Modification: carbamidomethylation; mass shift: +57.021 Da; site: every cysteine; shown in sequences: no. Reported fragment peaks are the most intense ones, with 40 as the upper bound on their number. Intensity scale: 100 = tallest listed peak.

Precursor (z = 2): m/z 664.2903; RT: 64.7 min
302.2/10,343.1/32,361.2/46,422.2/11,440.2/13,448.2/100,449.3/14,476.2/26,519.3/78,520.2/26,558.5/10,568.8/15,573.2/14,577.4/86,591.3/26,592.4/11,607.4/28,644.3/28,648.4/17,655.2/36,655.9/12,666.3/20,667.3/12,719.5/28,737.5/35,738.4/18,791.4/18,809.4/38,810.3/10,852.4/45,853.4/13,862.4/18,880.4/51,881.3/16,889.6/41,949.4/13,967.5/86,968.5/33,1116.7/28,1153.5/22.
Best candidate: SSWDDAFASWR (secure, 99%)
Modified residues: none
Molecular formula: C60H78N16O19
Backbone bonds with an ion: 7 of 10
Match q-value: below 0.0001
Precursor neutral mass: 1326.566 Da
Assignments: 343.1 [b(3)-H2O or y(2)-H2O], 361.2 [b(3) or y(2)], 448.2 [y(3)], 449.3 [y(3)+i], 476.2 [b(4)], 519.3 [y(4)], 520.2 [y(4)+i], 573.2 [b(5)-H2O], 577.4 [y(9)²⁺], 591.3 [b(5)], 592.4 [b(5)+i], 644.3 [b(6)-H2O], 648.4 [y(5)-H2O], 655.2 [precursor-H2O²⁺], 666.3 [y(5)], 719.5 [y(6)-H2O], 737.5 [y(6)], 738.4 [y(6)+i], 791.4 [b(7)-H2O], 809.4 [b(7)], 810.3 [b(7)+i], 852.4 [y(7)], 853.4 [y(7)+i], 862.4 [b(8)-H2O], 880.4 [b(8)], 881.3 [b(8)+i], 949.4 [b(9)-H2O or y(8)-H2O], 967.5 [y(8)], 968.5 [y(8)+i], 1153.5 [y(9) or b(10)]

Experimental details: The sample analysed here came from Cutibacterium granulosum DSM 20700. Peptides were produced with trypsin as the protease. Spectra from Orbitrap Fusion Lumos, fragmentation method CID. MS2 resolution: low (0.5 m/z tolerance).